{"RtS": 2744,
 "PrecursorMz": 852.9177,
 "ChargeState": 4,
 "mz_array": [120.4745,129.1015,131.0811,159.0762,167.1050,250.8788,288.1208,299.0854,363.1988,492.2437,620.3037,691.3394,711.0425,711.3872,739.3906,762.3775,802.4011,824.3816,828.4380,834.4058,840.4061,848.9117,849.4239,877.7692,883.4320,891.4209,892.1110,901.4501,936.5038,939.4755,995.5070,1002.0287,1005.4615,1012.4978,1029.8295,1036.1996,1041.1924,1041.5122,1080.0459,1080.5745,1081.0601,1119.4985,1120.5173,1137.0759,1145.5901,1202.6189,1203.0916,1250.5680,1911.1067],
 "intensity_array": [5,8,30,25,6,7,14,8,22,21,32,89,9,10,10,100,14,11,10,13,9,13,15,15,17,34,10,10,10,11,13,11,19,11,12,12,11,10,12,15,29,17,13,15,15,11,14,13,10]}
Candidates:
  SAESC[+57.0215]ATWKVQKEEKLIGLMNNEAAQESTR (90%)
Formula: C142H234N42O51S2
Precursor mass error: -1.0 ppm
Share of listed intensity explained: 60%
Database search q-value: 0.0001
Source protein: Serine/threonine-protein kinase VRK2 (VRK2, Q86Y07)
Residues: 369-398
Measured neutral mass: 3407.642 Da
Order taken from the database: S1-A2, S4-V10, K12-L19, S28-R30
Assignments:
- 131.0811: a2
- 159.0762: b2
- 288.1208: b3
- 363.1988: y3
- 492.2437: y4
- 620.3037: y5
- 691.3394: y6
- 762.3775: y7
- 891.4209: y8
- 1005.4615: y9
- 1041.1924: y27^3+
- 1081.0601: y19^2+
- 1119.4985: y10
- 1120.5173: b10
- 1137.0759: b20-17^2+
- 1145.5901: b20^2+
- 1202.6189: b21^2+
- 1250.5680: y11

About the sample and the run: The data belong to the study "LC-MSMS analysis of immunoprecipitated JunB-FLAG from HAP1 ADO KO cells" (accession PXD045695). Organism(s): Homo sapiens. Sample conditions: strain: HAP1; material: cells; genotype: ADO knockout, transfected with JUNB-FLAG plasmid; health: chronic myelogenous leukemia derived cell line; treatment: non-targeting control siRNA; dose: 25 nM siRNA; medium: IMDM; extract: JUNB-FLAG immunoprecipitation (Flag-Trap), Arg-C digest. The mass spectrometer used was Orbitrap Eclipse, with HCD as the fragmentation method.